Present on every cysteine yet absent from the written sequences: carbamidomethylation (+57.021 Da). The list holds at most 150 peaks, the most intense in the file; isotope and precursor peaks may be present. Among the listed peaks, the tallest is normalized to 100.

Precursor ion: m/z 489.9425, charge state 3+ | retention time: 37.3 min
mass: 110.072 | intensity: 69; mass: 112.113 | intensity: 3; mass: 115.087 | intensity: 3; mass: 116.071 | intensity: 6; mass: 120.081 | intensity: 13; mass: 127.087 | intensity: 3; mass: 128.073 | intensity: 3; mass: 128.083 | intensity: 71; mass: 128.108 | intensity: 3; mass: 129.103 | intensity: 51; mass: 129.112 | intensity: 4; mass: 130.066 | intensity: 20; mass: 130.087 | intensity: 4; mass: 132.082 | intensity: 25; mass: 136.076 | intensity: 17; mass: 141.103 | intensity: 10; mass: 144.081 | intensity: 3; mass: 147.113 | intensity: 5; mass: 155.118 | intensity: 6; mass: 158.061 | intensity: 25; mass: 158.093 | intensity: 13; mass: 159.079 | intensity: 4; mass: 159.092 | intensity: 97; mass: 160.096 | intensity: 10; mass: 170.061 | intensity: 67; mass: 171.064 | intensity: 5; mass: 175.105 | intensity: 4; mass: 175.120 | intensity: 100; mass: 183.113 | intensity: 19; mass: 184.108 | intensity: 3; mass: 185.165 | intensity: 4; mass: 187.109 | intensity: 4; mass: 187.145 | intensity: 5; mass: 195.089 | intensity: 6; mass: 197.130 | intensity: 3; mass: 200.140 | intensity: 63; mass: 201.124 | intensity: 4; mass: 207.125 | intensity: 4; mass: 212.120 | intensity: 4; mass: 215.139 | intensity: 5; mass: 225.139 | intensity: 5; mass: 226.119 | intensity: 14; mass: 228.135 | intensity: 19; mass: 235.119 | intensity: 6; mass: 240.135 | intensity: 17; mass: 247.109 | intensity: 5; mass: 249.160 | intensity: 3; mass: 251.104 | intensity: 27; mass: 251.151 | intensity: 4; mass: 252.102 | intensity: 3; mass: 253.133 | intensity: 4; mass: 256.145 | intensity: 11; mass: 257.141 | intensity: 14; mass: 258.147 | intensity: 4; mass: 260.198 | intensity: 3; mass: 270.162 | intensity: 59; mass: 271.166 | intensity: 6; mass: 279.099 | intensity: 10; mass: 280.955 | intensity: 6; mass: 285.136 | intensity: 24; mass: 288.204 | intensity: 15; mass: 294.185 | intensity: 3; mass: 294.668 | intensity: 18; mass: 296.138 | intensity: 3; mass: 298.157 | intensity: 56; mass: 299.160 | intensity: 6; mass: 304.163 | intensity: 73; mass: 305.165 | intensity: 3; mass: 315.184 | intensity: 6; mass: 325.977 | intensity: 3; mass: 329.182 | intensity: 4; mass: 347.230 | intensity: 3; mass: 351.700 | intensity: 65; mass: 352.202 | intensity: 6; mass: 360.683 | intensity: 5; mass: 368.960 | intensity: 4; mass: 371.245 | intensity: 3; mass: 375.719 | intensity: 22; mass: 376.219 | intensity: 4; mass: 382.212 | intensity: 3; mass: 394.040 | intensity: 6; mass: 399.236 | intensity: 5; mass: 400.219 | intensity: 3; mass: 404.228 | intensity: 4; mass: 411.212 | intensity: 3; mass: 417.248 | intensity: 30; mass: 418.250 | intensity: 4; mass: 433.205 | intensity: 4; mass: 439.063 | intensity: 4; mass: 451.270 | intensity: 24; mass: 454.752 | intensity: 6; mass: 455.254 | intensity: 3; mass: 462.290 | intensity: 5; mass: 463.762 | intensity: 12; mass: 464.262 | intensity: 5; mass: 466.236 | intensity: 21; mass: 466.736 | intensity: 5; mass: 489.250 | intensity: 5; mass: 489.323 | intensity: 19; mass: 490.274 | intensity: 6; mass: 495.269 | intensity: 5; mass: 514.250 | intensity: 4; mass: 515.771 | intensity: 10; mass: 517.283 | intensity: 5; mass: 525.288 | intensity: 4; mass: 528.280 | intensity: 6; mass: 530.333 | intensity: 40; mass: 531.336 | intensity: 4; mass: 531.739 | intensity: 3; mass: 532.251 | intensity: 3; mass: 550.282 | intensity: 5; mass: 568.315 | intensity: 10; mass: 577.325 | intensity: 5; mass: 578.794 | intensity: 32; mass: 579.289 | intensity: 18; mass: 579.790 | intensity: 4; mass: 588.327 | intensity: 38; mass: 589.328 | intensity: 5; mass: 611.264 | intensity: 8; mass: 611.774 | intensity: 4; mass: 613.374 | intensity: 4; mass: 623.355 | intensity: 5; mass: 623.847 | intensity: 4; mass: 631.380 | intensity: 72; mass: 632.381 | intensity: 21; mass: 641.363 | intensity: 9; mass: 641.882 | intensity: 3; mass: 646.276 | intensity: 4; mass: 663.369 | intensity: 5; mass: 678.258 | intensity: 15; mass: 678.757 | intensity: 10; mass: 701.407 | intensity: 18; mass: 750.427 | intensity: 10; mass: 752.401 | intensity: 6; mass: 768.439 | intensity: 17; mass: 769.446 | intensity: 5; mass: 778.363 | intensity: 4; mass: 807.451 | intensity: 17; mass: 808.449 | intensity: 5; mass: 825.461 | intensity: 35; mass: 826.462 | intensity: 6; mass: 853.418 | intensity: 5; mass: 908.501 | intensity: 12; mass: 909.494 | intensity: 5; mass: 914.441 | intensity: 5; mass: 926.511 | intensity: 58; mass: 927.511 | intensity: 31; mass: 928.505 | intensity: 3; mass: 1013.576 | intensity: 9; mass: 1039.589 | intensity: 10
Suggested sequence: WKNITGHTLLER, probability 99%
Modified residues: none
Molecular formula: C66H106N20O18
Calculated monoisotopic mass: 1466.7994 Da
Error: +4.3 ppm
Protein: Malonate--CoA ligase ACSF3, mitochondrial (ACSF3, Q4G176)
Organism: Homo sapiens
Precursor neutral mass: 1466.806 Da
Explained peaks:
* 175.120 = y1
* 304.163 = y2
* 417.248 = y3
* 530.333 = y4
* 631.380 = y5
* 768.439 = y6
* 825.461 = y7
* 926.511 = y8
* 463.762 = y8(2+)
* 1039.589 = y9
* 577.325 = y10(2+)
* 315.184 = b2
* 158.093 = b2(2+)
* 399.236 = y3-H2O
* 400.219 = y3-NH3
* 613.374 = y5-H2O
* 750.427 = y6-H2O
* 375.719 = y6-H2O(2+)
* 807.451 = y7-H2O
* 404.228 = y7-H2O(2+)
* 908.501 = y8-H2O
* 454.752 = y8-H2O(2+)
* 568.315 = y10-H2O(2+)
* 298.157 = b2-NH3
* 411.212 = b3-H2O
* 525.288 = b4-NH3
* 517.283 = b9-H2O(2+)
* 187.145 = int. IT-CO
* 195.089 = int. GH
* 197.130 = int. IT-H2O
* 200.140 = int. NI-CO
* 215.139 = int. IT
* 228.135 = int. NI
* 296.138 = int. TGH
* 329.182 = int. NIT
* 352.202 = int. HTL
* 110.072 = imm(H)
* 159.092 = imm(W)
* 160.096 = imm(W) isotope
* 299.160 = b2-NH3 isotope
* 305.165 = y2 isotope
* 376.219 = y6-H2O(2+) isotope
* 418.250 = y3 isotope
* 455.254 = y8-H2O(2+) isotope
* 464.262 = y8(2+) isotope
* 531.336 = y4 isotope
* 632.381 = y5 isotope
* 769.446 = y6 isotope
* 808.449 = y7-H2O isotope
* 826.462 = y7 isotope
* 927.511 = y8 isotope

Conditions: Taxon: Homo sapiens. Protease used: trypsin. Precursors were fragmented using HCD.